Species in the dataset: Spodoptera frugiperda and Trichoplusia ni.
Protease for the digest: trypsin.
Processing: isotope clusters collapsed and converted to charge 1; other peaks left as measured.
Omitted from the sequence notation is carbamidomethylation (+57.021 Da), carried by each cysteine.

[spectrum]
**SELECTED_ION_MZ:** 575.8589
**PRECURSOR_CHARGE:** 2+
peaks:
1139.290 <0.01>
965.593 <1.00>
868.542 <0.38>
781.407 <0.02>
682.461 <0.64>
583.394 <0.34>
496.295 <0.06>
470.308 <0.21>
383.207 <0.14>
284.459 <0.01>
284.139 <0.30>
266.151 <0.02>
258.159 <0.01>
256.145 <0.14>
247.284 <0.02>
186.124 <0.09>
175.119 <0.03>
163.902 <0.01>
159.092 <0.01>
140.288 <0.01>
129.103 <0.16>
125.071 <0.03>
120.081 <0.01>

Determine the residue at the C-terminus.
Arginine, i.e. R.

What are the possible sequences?
GKPWVLPVVR
Estimated confidence: 99%

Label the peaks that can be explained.
y8 (965.593); y6 (682.461); y7 (868.542); y5 (583.394); int(PW) (284.139); y4 (470.308); int(PW-28) (256.145); int(PWV) (383.207); b2 (186.124); int(PWVL) (496.295); y1 (175.119); b3-17 (266.151); Imm-W (159.092)

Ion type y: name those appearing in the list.
y1, y4, y5, y6, y7 and y8.

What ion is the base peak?
The identity of the m/z 965.593 peak is y8: the last 8 residues (PWVLPVVR), charge 1+.

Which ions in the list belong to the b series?
b2.

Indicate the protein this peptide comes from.
Aspartate aminotransferase (LOC113492937, A0A7E5VE02, Trichoplusia ni), residues 44 to 53.